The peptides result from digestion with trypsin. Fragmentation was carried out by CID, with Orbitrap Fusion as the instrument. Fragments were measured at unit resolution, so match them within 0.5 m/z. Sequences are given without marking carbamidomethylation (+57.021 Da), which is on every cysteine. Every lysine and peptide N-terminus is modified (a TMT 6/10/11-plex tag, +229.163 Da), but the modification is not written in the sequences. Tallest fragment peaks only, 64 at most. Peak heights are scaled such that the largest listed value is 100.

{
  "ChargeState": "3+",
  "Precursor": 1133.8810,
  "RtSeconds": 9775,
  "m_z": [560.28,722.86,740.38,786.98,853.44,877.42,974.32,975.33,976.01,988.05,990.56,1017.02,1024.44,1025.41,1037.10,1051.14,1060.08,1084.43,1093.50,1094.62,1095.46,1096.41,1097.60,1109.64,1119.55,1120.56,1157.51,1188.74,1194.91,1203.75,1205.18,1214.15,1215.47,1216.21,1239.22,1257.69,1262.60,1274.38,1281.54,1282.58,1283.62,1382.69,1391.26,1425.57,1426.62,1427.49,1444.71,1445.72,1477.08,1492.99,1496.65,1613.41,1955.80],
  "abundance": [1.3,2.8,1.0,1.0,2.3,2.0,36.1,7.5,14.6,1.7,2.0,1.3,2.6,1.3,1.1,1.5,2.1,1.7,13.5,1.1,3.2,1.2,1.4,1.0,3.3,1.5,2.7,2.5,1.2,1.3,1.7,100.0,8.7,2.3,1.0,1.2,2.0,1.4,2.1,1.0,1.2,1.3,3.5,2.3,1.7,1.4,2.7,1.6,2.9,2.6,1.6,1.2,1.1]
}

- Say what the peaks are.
  722.86: b10++
740.38: b4
853.44: b5
877.42: y9
1024.44: y10
1025.41: y10 13C
1060.08: b17++
1095.46: y11
1096.41: y11 13C
1119.55: b7
1120.56: b7 13C
1281.54: y12
1282.58: y12 13C
1425.57: y14
1426.62: y14 13C
1444.71: b10
1445.72: b10 13C
1477.08: b25++
1492.99: y28++
1496.65: y15
1955.80: y19

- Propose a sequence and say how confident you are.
  - WPNLIHEPLDQGNCAGSWAFSTAAVASDR | near certain

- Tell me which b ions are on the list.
  b4, b5, b7, b10, b17 and b25.

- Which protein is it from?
  Tubulointerstitial nephritis antigen-like (TINAGL1, Q9GZM7), residues 213 to 241.